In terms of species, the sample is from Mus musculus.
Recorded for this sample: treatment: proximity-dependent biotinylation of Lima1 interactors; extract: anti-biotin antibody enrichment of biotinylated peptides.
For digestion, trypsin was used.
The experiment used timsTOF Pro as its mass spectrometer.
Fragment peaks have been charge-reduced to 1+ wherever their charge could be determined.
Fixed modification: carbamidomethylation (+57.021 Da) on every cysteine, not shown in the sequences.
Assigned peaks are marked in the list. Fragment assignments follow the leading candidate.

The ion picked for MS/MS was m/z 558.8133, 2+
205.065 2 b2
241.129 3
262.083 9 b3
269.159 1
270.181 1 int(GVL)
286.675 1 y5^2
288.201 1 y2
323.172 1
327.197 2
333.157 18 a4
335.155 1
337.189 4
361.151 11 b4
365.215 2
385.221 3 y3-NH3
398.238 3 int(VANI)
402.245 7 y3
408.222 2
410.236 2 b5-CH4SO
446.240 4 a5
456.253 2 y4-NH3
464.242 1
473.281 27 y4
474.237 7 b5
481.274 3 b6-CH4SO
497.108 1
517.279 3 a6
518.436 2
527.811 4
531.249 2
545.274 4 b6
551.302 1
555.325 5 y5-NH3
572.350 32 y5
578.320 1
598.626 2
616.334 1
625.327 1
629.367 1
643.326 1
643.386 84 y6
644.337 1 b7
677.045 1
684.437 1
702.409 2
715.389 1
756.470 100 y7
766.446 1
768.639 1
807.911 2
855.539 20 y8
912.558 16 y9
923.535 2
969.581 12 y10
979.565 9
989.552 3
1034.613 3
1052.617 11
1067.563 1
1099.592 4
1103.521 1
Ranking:
* M(ox)GGVLAVANIR (confident, 99%)
Chemical formula: C47H85N15O14S
Theoretical neutral mass: 1115.6121 Da
Matched intensity: 83%
Backbone bonds with an ion: 9 of 10
Protein match: Prolyl endopeptidase (Prep, Q9QUR6)
Species: Mus musculus
Termini: one end was not made by the enzyme
Order taken from the database: I10-R11